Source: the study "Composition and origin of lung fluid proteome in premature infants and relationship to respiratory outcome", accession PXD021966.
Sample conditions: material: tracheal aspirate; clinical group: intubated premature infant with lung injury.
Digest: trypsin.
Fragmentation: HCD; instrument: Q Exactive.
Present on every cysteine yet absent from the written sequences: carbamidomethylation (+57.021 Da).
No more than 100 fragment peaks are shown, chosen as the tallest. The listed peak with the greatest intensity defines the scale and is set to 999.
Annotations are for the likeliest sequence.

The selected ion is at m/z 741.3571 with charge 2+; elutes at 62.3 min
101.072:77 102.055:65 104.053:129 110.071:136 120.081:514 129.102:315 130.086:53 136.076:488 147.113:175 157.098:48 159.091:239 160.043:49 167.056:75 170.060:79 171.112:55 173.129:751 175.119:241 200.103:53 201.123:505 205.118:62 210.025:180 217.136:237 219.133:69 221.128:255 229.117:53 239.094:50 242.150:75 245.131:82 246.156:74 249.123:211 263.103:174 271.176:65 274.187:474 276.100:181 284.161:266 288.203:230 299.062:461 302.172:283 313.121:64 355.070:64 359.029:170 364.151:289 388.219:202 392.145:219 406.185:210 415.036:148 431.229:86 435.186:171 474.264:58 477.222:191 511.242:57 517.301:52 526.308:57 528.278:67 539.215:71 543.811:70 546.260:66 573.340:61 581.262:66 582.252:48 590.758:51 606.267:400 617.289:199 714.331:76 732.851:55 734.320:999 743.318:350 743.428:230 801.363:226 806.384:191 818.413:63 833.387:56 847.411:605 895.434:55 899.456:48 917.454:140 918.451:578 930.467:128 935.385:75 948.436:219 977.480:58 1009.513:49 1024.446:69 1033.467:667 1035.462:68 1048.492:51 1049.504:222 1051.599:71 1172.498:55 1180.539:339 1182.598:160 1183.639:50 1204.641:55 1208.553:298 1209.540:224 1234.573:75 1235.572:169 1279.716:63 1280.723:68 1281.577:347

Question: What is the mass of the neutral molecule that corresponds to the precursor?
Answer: 1480.700 Da, where the mass equals 2 times (m/z − 1.00728).

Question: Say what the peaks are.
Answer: y1 +R = 175.119, y2 +A = 246.156, y3 +C = 406.185, y4 +A = 477.222, y5 +E = 606.267, y6 +Q = 734.320, y7 +I = 847.411, y8 +A = 918.451, y9 +D = 1033.467, y10 +F = 1180.539, y11 +T = 1281.577, b2 +SI = 201.123, b3 +T = 302.172, y10-NH3^2+ = 582.252, b3-H2O = 284.161, b4-H2O = 431.229, b5-H2O = 546.260, b6-H2O = 617.289, a2 = 173.129, parent-NH3^2+ = 732.851, int. TF-CO = 221.128, int. IQ = 242.150, int. TF = 249.123, int. FD = 263.103, int. TFD = 364.151, int. TFDA = 435.186, Q immonium = 101.072, E immonium = 102.055, F immonium = 120.081

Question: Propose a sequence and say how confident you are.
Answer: SITFDAIQEACAR (confidence 0.99)

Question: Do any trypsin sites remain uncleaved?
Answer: No.

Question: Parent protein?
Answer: Pulmonary surfactant-associated protein A1 (SFTPA1, Q8IWL2), residues 145 to 157 (other genes whose proteins hold it: 1).

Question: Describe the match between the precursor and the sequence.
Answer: Theoretical m/z = 741.3563, thus error = +1.1 ppm.

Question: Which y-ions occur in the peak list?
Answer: y1, y2, y3, y4, y5, y6, y7, y8, y9, y10 and y11.